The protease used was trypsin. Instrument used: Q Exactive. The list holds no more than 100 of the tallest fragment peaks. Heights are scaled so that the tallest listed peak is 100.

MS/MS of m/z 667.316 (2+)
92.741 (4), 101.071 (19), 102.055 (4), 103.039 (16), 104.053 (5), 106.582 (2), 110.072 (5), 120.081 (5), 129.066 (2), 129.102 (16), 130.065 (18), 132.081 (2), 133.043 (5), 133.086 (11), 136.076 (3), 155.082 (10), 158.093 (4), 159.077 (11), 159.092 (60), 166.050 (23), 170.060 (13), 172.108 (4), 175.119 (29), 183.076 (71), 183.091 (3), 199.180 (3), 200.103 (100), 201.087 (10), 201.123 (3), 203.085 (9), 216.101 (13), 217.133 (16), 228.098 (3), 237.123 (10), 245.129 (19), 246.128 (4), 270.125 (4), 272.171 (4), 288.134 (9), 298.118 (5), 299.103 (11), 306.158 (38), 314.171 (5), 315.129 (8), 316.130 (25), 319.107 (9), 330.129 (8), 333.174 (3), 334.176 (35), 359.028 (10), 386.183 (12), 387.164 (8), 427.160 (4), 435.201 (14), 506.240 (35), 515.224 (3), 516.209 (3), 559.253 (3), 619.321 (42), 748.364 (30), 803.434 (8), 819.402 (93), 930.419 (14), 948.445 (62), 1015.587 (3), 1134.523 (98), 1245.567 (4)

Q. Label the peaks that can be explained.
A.
Imm-Q 101.071
Imm-E 102.055
Imm-M 104.053
y_1-NH3 158.093
Imm-W 159.092
a_2 172.108
y_1 175.119
b_2-NH3 183.076
b_2 200.103
EA internal 201.087
WE-CO internal 288.134
WE-H2O internal 298.118
y_2 306.158
AEL internal 314.171
WE internal 316.130
EAE internal 330.129
b_3 386.183
WEA internal 387.164
y_3 435.201
y_4 506.240
b_4 515.224
WEAE internal 516.209
y_9-NH3++ 559.253
y_5 619.321
y_6 748.364
y_7 819.402
y_8 948.445
y_9 1134.523
y_10-NH3 1245.567

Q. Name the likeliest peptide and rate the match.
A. AQWEAELAEMR, 99%

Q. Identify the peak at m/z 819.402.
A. The ion y_7 accounts for m/z 819.402: the last 7 residues (AELAEMR), charge 1+.

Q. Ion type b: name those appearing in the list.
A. b2, b3 and b4.